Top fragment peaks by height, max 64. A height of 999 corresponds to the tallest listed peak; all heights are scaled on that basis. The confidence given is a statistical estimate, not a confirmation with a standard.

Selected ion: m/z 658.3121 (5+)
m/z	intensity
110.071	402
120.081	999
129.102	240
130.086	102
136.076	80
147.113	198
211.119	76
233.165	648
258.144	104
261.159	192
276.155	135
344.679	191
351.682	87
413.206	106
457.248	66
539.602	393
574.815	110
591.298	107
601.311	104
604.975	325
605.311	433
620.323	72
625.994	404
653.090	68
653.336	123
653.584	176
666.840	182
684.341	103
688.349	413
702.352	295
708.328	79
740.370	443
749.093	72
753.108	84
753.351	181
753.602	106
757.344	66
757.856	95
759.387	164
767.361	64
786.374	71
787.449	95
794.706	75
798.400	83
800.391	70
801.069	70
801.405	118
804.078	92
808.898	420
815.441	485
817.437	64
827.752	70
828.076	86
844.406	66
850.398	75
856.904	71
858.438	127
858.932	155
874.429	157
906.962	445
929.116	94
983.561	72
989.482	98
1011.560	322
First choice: FLENYDAIRVTHETSAHEGQTEAPSIDEK
Probability correct: 0.90
PTMs: none
Elemental formula: C141H215N39O52
Intensity explained: 37%
Bonds covered: 8 of 28
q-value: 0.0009
Source protein: Ubiquitin carboxyl-terminal hydrolase isozyme L3 (Uchl3, Q9JKB1)
Location: 137-165
Observed mass: 3286.524 Da
Order taken from the database: F1-L2, E3-E13, T14-Q20, T21-E22, S25-D27
Peak annotations: 110.071 imm. H; 120.081 imm. F; 129.102 y1-H2O; 130.086 y1-NH3; 136.076 imm. Y; 147.113 y1; 233.165 a2; 258.144 y2-H2O; 261.159 b2; 276.155 y2; 344.679 y6++; 413.206 int PSID; 591.298 y5; 688.349 y6; 759.387 y7; 786.374 b13-NH3++; 850.398 y16++; 989.482 y9
Likely co-fragmented peptide: ARPEFTLPVHFYGRVEHTSQGAK, 4+, precursor 657.59. Ions: 601.311 b5; 702.352 b6; 815.441 b7; 1011.560 b9

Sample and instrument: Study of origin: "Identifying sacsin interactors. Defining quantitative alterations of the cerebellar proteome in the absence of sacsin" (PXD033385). Species in the dataset: Homo sapiens and Mus musculus. The sample: strain: C57BL/6; material: cerebellum; genotype: wild type; extract: whole tissue lysate (8 M urea); method: Orbitrap Exploris 480. Proteins were digested with trypsin. Fragmentation was done with HCD.